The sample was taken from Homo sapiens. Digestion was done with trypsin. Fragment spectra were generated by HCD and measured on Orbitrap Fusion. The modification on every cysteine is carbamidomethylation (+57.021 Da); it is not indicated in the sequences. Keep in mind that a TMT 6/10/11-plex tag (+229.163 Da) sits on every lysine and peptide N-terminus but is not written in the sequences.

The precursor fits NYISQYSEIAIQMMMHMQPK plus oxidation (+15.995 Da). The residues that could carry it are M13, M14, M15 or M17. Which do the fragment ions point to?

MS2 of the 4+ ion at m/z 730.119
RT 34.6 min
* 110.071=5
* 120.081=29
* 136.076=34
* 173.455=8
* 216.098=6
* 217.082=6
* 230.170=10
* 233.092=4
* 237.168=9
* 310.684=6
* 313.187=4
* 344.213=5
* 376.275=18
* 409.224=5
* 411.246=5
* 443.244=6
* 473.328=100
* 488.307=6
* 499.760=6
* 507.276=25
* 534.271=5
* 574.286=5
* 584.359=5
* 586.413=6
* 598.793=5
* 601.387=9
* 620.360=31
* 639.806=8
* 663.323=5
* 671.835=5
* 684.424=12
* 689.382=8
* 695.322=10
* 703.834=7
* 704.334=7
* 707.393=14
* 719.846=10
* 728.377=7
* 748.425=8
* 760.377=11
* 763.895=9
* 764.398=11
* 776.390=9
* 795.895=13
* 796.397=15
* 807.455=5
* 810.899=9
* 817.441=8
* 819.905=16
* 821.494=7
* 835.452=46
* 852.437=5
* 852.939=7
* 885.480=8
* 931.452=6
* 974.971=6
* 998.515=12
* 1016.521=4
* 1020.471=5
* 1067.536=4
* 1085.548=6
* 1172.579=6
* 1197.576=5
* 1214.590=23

A modification at M17 accounts for y5 2+ at 443.244, y4 at 748.425 and y5 at 885.480, whereas one at M15 does not. There is a fit between y5 2+ at 443.244, y4 at 748.425 and y5 at 885.480 and M17, and none between y5 2+ at 443.244, y4 at 748.425 and y5 at 885.480 and M14. Ion(s) y5 2+ at 443.244, y4 at 748.425 and y5 at 885.480: match for M17, no match for M13. The modification resides on M17; written in full, NYISQYSEIAIQMMMHM[Oxidation]QPK.

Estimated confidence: very high, 99%
Ions assigned: 376.275 = y1, 473.328 = y2, 237.168 = y2 2+, 601.387 = y3, 748.425 = y4, 885.480 = y5, 443.244 = y5 2+, 1016.521 = y6, 574.286 = y7 2+, 639.806 = y8 2+, 703.834 = y9 2+, 760.377 = y10 2+, 795.895 = y11 2+, 852.437 = y12 2+, 344.213 = b1, 507.276 = b2, 620.360 = b3, 707.393 = b4, 835.452 = b5, 998.515 = b6, 1085.548 = b7, 1214.590 = b8, 584.359 = y3-NH3, 684.424 = y4-CH4SO, 411.246 = y5-CH4SO 2+, 671.835 = y9-CH4SO 2+, 695.322 = y9-NH3 2+, 728.377 = y10-CH4SO 2+, 763.895 = y11-CH4SO 2+, 689.382 = b4-H2O, 817.441 = b5-H2O, 1067.536 = b7-H2O, 807.455 = a5, 216.098 = int SQ, 217.082 = int SE, 313.187 = int AIQ, 110.071 = imm. H, 136.076 = imm. Y, 230.170 = whole tag, 704.334 = y9 2+ isotope, 764.398 = y11-CH4SO 2+ isotope, 796.397 = y11 2+ isotope, 852.939 = y12 2+ isotope